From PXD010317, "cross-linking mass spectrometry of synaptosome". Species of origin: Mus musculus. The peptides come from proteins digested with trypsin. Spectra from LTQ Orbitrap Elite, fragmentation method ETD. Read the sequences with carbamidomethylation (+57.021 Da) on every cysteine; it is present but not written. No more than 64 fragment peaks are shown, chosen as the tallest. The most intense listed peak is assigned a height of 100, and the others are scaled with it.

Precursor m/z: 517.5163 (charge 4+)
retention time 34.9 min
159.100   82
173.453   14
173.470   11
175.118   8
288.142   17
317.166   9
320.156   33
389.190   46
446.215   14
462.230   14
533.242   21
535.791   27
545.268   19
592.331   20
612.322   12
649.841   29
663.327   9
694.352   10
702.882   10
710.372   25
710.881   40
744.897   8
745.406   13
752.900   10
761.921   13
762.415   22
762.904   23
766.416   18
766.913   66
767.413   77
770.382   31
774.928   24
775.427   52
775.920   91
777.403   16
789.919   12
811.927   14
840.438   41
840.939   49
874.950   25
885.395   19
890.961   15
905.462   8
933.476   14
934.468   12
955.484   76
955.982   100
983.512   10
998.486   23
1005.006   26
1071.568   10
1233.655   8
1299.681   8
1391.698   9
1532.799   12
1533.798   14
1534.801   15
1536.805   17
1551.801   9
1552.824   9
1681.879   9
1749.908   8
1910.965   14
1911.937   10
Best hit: SSQQPQPDLKPKPSSGTER
Estimated probability: 99%
Mods: none
Mass error: -1.5 ppm
Backbone bonds with an ion: 11 of 18
Protein's organism: Mus musculus
Neutral mass: 2066.036 Da
Order not shown by the fragments: S1-Q3, Q4-P5, Q6-P7, K10-P11, K12-S14
Matched peaks:
- z1, 159.100
- y1, 175.118
- z2, 288.142
- c3, 320.156
- z3, 389.190
- z4, 446.215
- y4, 462.230
- z5, 533.242
- z10(2+), 535.791
- c5, 545.268
- z11(2+), 592.331
- c11(2+), 612.322
- z12(2+), 649.841
- c7, 770.382
- c15(2+), 811.927
- c16(2+), 840.438
- c16(2+) 13C, 840.939
- z16(2+), 874.950
- c8, 885.395
- c17(2+), 890.961
- c18(2+), 955.484
- c18(2+) 13C, 955.982
- c9, 998.486
- z12+H, 1299.681
- c14-H, 1534.801
- z16+H, 1749.908